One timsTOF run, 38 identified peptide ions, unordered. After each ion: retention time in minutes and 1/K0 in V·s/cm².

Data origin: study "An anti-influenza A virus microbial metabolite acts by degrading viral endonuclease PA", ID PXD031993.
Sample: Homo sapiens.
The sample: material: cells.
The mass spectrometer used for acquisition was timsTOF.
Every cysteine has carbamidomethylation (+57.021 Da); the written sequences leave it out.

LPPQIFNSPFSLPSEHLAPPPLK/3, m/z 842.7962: 78.5 min, 1/K0 0.991
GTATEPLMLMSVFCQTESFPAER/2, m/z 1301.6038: 86.2 min, 1/K0 1.347
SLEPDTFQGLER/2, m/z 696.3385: 44.3 min, 1/K0 0.962
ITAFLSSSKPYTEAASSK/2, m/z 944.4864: 35.1 min, 1/K0 1.194
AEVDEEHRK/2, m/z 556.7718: 0.1 min, 1/K0 0.872
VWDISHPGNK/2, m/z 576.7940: 21.6 min, 1/K0 0.902
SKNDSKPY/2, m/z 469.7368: 5.6 min, 1/K0 0.807
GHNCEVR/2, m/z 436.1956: 7.3 min, 1/K0 0.790
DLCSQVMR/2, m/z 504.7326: 27.5 min, 1/K0 0.835
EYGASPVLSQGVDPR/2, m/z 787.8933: 36.0 min, 1/K0 1.058
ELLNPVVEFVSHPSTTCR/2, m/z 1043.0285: 66.2 min, 1/K0 1.289
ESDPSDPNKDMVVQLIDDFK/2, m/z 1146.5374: 80.1 min, 1/K0 1.252
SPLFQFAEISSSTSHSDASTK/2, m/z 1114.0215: 55.0 min, 1/K0 1.321
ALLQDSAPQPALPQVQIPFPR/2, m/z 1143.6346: 79.1 min, 1/K0 1.271
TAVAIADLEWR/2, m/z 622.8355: 59.5 min, 1/K0 0.935
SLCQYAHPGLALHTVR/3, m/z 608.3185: 33.0 min, 1/K0 0.909
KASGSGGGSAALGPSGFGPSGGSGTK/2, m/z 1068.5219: 21.3 min, 1/K0 1.185
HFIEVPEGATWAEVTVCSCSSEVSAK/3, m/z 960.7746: 62.6 min, 1/K0 1.013
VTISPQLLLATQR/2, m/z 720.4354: 64.1 min, 1/K0 1.018
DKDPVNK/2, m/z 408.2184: 2.2 min, 1/K0 0.760
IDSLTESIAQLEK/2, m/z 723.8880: 60.0 min, 1/K0 1.015
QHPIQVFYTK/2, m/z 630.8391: 26.8 min, 1/K0 0.975
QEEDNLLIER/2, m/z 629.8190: 33.7 min, 1/K0 0.948
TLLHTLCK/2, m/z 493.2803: 19.7 min, 1/K0 0.860
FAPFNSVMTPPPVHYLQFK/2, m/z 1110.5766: 75.8 min, 1/K0 1.267
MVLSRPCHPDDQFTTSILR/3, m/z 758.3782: 44.0 min, 1/K0 0.936
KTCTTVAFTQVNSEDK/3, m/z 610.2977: 21.6 min, 1/K0 0.840
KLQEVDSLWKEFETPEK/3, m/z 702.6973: 57.3 min, 1/K0 0.952
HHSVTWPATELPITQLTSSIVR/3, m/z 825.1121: 75.1 min, 1/K0 0.992
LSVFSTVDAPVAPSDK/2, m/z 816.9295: 54.4 min, 1/K0 1.082
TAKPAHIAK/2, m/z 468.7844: 1.9 min, 1/K0 0.862
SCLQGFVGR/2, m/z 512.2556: 30.2 min, 1/K0 0.855
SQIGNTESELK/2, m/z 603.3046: 15.8 min, 1/K0 0.936
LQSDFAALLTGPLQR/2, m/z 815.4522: 78.1 min, 1/K0 1.081
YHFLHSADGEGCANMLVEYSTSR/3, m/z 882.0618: 46.1 min, 1/K0 1.011
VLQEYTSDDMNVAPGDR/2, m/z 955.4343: 35.1 min, 1/K0 1.126
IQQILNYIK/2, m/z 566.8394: 50.7 min, 1/K0 0.917
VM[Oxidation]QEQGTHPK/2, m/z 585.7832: 1.3 min, 1/K0 0.910